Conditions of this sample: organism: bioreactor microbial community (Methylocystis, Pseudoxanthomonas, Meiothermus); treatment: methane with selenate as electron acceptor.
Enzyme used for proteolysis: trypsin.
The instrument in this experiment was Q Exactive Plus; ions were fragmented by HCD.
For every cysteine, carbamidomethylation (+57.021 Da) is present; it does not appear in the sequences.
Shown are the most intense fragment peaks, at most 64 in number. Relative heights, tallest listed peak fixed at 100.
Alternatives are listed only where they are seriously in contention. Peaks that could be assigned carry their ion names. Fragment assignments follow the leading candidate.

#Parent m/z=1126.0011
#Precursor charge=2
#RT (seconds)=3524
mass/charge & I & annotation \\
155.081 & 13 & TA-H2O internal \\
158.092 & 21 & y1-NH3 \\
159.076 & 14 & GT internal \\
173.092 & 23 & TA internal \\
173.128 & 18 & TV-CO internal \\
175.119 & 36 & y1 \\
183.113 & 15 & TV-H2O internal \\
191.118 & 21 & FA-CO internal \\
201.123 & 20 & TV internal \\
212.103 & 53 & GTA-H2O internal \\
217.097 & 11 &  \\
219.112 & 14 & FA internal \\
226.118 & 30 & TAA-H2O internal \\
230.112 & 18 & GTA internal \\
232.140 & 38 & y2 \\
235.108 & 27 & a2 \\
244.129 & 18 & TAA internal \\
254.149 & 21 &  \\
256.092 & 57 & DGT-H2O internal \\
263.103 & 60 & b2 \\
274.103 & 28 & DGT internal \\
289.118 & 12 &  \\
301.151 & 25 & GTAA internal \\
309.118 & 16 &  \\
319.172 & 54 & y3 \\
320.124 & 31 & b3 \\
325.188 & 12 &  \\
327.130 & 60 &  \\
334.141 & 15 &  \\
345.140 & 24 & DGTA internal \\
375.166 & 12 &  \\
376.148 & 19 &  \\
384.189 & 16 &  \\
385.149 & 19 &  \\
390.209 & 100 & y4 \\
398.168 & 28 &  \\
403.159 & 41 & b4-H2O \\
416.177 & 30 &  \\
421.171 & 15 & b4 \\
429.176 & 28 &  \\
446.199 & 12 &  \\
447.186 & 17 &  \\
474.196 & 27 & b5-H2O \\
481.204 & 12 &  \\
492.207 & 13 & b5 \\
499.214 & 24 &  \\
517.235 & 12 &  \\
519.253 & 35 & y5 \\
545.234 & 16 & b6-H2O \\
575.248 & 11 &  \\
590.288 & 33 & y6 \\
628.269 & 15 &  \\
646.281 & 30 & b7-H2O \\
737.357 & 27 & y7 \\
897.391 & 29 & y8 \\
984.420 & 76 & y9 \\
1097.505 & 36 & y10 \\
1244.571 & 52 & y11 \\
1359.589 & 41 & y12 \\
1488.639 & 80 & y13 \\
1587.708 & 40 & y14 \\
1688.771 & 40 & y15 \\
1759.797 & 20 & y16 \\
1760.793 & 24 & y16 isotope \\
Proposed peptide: FDGTAATVEDFLSCFAEASGR
Estimated probability: 0.99
PTMs: only the fixed ones
Molecular formula: C97H143N25O35S
Monoisotopic mass: 2249.9899 Da
Precursor error: -1.0 ppm
Bond coverage: 19 of 20
Observed mass: 2249.988 Da
Order taken from the database: F1-D2